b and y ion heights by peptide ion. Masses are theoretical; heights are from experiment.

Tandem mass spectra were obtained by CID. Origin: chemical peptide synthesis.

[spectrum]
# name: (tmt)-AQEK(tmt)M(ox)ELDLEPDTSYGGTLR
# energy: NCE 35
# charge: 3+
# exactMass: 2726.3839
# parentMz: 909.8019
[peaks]
* mass=596.33;height=11.1 [b6++]
* mass=652.87;height=11.1 [b7++]
* mass=710.38;height=77.8 [b8++]
* mass=753.39;height=5.6 [y7]
* mass=766.92;height=22.2 [b9++]
* mass=831.44;height=100.0 [b10++]
* mass=854.44;height=55.6 [y8]
* mass=879.97;height=11.1 [b11++]
* mass=937.48;height=27.8 [b12++]
* mass=1066.52;height=100.0 [y10]
* mass=1085.55;height=5.6 [y17++]
* mass=1141.57;height=5.6 [b16++]
* mass=1195.56;height=16.7 [y11]
* mass=1277.14;height=5.6 [b19++]
* mass=1308.64;height=55.6 [y12]
* mass=1423.67;height=5.6 [y13]
* mass=1536.75;height=5.6 [y14]

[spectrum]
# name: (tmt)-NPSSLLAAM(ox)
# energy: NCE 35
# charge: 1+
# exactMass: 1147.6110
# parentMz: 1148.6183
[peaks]
* mass=344.21;height=3.0 [b1]
* mass=441.27;height=1.0 [b2]
* mass=528.30;height=4.0 [b3]
* mass=615.33;height=10.0 [b4]
* mass=728.41;height=31.0 [b5]
* mass=805.41;height=14.0 [y8]
* mass=841.50;height=63.0 [b6]
* mass=912.54;height=88.0 [b7]
* mass=983.57;height=100.0 [b8]

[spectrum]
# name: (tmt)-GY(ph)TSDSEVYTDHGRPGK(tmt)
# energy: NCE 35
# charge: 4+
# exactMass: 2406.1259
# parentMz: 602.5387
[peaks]
* mass=217.15;height=2.0 [y2++]
* mass=248.50;height=6.0 [y5+++]
* mass=294.18;height=7.0 [y6+++]
* mass=332.52;height=2.0 [y7+++]
* mass=343.73;height=2.0 [y4++]
* mass=366.21;height=5.0 [y8+++]
* mass=372.24;height=8.0 [y5++]
* mass=376.28;height=15.0 [y1]
* mass=420.56;height=23.0 [y9+++]
* mass=433.30;height=4.0 [y2]
* mass=440.77;height=30.0 [y6++]
* mass=453.58;height=28.0 [y10+++]
* mass=496.60;height=5.0 [y11+++]
* mass=498.28;height=14.0 [y7++]
* mass=525.61;height=31.0 [y12+++]
* mass=530.35;height=15.0 [y3]
* mass=548.81;height=38.0 [y8++]
* mass=563.95;height=12.0 [y13+++]
* mass=592.96;height=5.0 [y14+++]
* mass=626.64;height=9.0 [y15+++]
* mass=630.34;height=71.0 [y9++]
* mass=631.27;height=100.0 [b3]
* mass=658.95;height=1.0 [b15+++]
* mass=677.96;height=1.0 [b16+++]
* mass=679.87;height=56.0 [y10++]
* mass=686.45;height=1.0 [y4]
* mass=718.30;height=6.0 [b4]
* mass=744.39;height=17.0 [y11++]
* mass=787.91;height=9.0 [y12++]
* mass=832.84;height=3.0 [b12++]
* mass=833.33;height=29.0 [b5]
* mass=845.42;height=2.0 [y13++]
* mass=920.36;height=5.0 [b6]
* mass=939.40;height=1.0 [b14++]
* mass=1049.40;height=17.0 [b7]
* mass=1148.47;height=6.0 [b8]